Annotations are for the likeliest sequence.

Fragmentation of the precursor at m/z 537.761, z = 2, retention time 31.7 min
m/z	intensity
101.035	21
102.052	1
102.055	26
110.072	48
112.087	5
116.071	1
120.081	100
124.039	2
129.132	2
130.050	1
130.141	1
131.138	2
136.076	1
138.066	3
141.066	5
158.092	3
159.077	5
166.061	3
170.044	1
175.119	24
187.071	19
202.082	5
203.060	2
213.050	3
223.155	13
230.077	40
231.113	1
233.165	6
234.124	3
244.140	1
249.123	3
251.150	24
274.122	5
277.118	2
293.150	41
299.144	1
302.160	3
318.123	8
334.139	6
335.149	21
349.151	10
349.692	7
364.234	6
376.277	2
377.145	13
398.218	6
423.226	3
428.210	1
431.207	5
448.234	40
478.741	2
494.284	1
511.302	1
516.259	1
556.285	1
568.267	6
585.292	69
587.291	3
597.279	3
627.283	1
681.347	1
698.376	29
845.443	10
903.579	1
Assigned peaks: [(175.12, "y1+"), (335.15, "y2+"), (448.23, "y3+"), (585.29, "y4+"), (293.15, "y4++"), (698.38, "y5+"), (349.69, "y5++"), (845.44, "y6+"), (423.23, "y6++"), (101.04, "b1+"), (230.08, "b2+"), (377.15, "b3+"), (627.28, "b5+"), (158.09, "y1-NH3+"), (318.12, "y2-NH3+"), (431.21, "y3-NH3+"), (568.27, "y4-NH3+"), (681.35, "y5-NH3+"), (478.74, "y7-H2O++"), (202.08, "a2+"), (349.15, "a3+"), (223.16, "int(LH-CO)"), (249.12, "int(EF-CO)"), (251.15, "int(LH)"), (274.12, "int(LC[Carbamidomethyl])"), (277.12, "int(EF)"), (364.23, "int(LHL)"), (398.22, "int(FLH)"), (511.30, "int(FLHL)"), (102.06, "Imm-E"), (110.07, "Imm-H"), (112.09, "Imm-R-NH3"), (120.08, "Imm-F")]
Likeliest peptide: [Carbamyl]-GEFLHLC[Carbamidomethyl]R, secure
Mods: carbamylation on the N-terminus and carbamidomethylation on C7; Theoretical neutral mass: 1073.5076 Da; Matched intensity: 87%; Residues whose order the peaks leave open: none

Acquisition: Species of origin: Homo sapiens. Human lung cancer cell line U1810 was transfected with a miR-372-3p mimic (AAGUGC seed motif) or a control siRNA, in biological triplicate. Proteome changes were measured by TMT-10plex labelling with HiRIEF fractionation to find targets of AAGUGC-microRNAs. Sample details: strain: U1810; material: lung cancer cell line cells; time: 32 h after transfection; method: TMT-10plex, HiRIEF, Q Exactive. The enzyme used for digestion was trypsin. Fragmented using HCD.